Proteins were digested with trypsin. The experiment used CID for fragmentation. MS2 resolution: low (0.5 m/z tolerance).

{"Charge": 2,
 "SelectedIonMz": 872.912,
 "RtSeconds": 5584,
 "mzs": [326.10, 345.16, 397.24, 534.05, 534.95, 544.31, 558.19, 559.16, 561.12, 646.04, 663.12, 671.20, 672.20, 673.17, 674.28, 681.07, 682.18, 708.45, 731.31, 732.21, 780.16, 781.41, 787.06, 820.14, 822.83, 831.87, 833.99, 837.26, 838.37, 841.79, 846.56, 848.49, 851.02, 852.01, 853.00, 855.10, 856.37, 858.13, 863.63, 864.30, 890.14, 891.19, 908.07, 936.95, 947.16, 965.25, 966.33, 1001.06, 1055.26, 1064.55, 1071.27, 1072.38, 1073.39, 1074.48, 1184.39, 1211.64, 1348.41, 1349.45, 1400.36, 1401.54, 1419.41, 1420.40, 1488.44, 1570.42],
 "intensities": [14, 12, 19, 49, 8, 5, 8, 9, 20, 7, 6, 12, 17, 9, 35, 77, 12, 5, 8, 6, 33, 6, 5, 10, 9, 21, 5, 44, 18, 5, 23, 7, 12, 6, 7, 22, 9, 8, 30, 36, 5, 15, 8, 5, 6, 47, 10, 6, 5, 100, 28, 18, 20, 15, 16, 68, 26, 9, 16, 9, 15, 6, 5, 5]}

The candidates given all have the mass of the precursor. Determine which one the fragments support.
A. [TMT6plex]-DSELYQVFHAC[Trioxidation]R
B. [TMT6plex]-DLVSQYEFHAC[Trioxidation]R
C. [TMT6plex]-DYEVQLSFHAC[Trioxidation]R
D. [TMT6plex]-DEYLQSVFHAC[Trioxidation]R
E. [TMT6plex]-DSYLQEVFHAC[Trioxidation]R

A. Matched b and y ions per candidate: 19 for A, 11 for B, 12 for C, 13 for D and 14 for E.

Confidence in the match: very likely, 90%
Peak annotations: 326.10: y2 | 345.16: b1 | 397.24: y3 | 534.05: y4 | 534.95: y4 isotope | 561.12: b3 | 646.04: a4 | 663.12: y5-H2O | 674.28: b4 | 681.07: y5 | 682.18: y5 isotope | 780.16: y6 | 837.26: b5 | 838.37: b5 isotope | 863.63: precursor-H2O 2+ | 891.19: y7-NH3 | 908.07: y7 | 947.16: b6-H2O | 965.25: b6 | 966.33: b6 isotope | 1064.55: b7 | 1071.27: y8 | 1072.38: y8 isotope | 1184.39: y9 | 1211.64: b8 | 1348.41: b9 | 1349.45: b9 isotope | 1400.36: y11 | 1419.41: b10 | 1420.40: b10 isotope | 1570.42: b11